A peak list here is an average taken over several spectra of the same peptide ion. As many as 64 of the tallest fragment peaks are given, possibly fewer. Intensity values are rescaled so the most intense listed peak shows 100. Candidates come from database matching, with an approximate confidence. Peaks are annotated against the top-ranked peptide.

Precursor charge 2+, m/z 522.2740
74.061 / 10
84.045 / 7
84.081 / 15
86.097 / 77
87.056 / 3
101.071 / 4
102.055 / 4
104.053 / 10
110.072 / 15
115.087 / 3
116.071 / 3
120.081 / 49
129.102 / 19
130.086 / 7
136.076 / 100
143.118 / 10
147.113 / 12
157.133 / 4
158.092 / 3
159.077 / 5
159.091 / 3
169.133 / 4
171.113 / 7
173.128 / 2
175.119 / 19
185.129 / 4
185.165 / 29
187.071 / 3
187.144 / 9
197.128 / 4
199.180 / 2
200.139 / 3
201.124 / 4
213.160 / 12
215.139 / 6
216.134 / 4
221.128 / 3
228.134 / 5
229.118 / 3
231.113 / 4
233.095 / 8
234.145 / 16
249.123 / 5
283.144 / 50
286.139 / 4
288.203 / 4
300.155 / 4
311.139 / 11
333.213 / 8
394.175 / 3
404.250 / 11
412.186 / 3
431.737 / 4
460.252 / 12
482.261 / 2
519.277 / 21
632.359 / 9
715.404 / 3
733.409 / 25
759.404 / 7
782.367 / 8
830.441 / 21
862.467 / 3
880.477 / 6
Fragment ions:
147.113: y1 +K
234.145: y2 +S
333.213: y3 +V
404.250: y4 +A
519.277: y5 +N[Deamidated]
632.359: y6 +L
733.409: y7 +T
880.477: y8 +F
311.139: b2 +YF
412.186: b3 +T
129.102: y1-H2O
130.086: y1-NH3
216.134: y2-H2O
715.404: y7-H2O
862.467: y8-H2O
431.737: y8-H2O 2+
394.175: b3-H2O
283.144: a2
143.118: int(AV-CO)
159.077: int(N[Deamidated]A-CO)
171.113: int(AV)
187.071: int(N[Deamidated]A)
187.144: int(TL-CO)
197.128: int(TL-H2O)
201.124: int(LN[Deamidated]-CO)
215.139: int(TL)
221.128: int(FT-CO)
229.118: int(LN[Deamidated])
231.113: int(FT-H2O)
249.123: int(FT)
286.139: int(N[Deamidated]AV)
300.155: int(LN[Deamidated]A)
74.061: imm(T)
84.081: imm(K-NH3)
86.097: imm(L/I)
120.081: imm(F)
136.076: imm(Y)
Likeliest peptide: YFTLN[Deamidated]AVSK (0.99)
Formula: C49H74N10O15
Theoretical neutral mass: 1042.5335 Da
Share of listed intensity explained: 73%
Backbone bonds with an ion: 8 of 8
Protein's organism: Escherichia coli
Order taken from the database: none

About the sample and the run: Organism of origin: Escherichia coli. Fragmentation was done with HCD.